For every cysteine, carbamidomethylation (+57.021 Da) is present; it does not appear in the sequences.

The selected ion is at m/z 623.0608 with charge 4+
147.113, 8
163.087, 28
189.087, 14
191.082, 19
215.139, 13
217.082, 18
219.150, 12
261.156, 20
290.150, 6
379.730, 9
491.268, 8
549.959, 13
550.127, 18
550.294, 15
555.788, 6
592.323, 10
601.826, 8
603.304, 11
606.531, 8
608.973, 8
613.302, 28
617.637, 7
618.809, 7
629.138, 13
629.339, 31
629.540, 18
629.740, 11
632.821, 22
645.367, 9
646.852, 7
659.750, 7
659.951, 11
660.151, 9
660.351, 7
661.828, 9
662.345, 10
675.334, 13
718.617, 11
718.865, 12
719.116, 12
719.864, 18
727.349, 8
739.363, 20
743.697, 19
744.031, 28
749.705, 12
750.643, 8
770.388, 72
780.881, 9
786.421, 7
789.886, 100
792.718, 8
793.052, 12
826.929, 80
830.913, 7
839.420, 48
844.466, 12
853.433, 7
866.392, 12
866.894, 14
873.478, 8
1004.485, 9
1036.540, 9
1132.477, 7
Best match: LEQFRVAHEDPMYDIIRDNK (99%)
Modified residues: none; Chemical formula: C109H169N31O34S; Protein match: Retinitis pigmentosa 9 protein (RP9, Q8TA86); Position in protein: 130-149; Species: Homo sapiens; Precursor neutral mass: 2488.214 Da; Residues the ladder does not order: Q3-A7, I16-D18
Marked peaks: 147.113: y(1), 261.156: y(2), 645.367: y(5), 379.730: y(6)²⁺, 873.478: y(7), 1036.540: y(8), 632.821: y(10)²⁺, 749.705: y(18)³⁺, 792.718: y(19)³⁺, 844.466: b(7), 491.268: b(8)²⁺, 555.788: b(9)²⁺, 613.302: b(10)²⁺, 661.828: b(11)²⁺, 727.349: b(12)²⁺, 866.392: b(14)²⁺, 743.697: b(18)³⁺, 215.139: a(2), 618.809: p-NH3⁴⁺, 744.031: b(18)³⁺ 13C, 793.052: y(19)³⁺ 13C, 866.894: b(14)²⁺ 13C

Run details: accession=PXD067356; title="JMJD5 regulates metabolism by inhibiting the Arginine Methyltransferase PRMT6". Organisms in this study: Homo sapiens and Mus musculus. Experimental condition: genotype: JMJD5 wild type. The digestion used trypsin. MS2 spectra: HCD, acquired on Orbitrap Fusion Lumos.